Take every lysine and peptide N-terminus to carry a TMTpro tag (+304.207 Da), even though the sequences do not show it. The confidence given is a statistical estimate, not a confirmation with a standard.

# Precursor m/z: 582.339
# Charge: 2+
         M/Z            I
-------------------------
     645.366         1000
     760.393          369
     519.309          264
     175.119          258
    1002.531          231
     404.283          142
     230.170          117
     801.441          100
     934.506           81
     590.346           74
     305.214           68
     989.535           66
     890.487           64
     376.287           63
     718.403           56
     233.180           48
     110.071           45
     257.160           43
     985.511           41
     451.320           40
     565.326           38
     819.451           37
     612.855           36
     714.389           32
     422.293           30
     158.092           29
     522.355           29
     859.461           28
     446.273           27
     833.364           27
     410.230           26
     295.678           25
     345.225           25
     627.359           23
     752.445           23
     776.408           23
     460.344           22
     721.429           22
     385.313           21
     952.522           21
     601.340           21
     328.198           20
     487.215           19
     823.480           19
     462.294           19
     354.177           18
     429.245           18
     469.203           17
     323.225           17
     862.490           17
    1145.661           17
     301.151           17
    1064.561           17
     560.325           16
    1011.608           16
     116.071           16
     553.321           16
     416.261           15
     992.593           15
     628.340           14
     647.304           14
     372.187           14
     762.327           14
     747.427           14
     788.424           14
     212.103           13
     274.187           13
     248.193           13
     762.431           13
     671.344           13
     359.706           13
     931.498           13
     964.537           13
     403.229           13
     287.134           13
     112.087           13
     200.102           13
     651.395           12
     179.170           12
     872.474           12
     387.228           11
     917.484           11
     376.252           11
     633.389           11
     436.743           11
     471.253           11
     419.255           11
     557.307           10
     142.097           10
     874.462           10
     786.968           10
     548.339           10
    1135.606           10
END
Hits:
* VN[+0.9840]AQTAVR | almost certain, 99%
Mods: deamidation on N2 | Elemental formula: C43[13C]7H87N13[15N]2O16 | Share of listed intensity explained: 63% | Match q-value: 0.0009
Peak identities:
112.087 Imm-R-17
158.092 y1-17
175.119 y1
200.102 AQ internal
257.160 y2-17
274.187 y2
301.151 AQT internal
305.214 whole tag
328.198 y3-17
345.225 y3
372.187 y7-17^2+
376.287 a1
404.283 b1
429.245 y4-17
446.273 y4
519.309 b2
557.307 y5-17
590.346 b3
627.359 y6-18
628.340 y6-17
645.366 y6
718.403 b4
760.393 y7
801.441 b5-18
819.451 b5
862.490 a6
872.474 b6-18
890.487 b6

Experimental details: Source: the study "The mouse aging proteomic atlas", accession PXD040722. Species of origin: Mus musculus. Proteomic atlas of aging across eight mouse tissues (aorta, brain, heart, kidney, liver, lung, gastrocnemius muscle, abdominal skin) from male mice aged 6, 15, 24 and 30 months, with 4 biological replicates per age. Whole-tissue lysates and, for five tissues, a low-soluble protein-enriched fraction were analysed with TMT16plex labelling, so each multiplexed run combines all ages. Recorded for this sample: strain: C57BL/6J; genotype: wild type; mixed in run: ages 6, 15, 24 and 30 months. Proteins were proteolysed with trypsin. These spectra were measured on Orbitrap Fusion Lumos.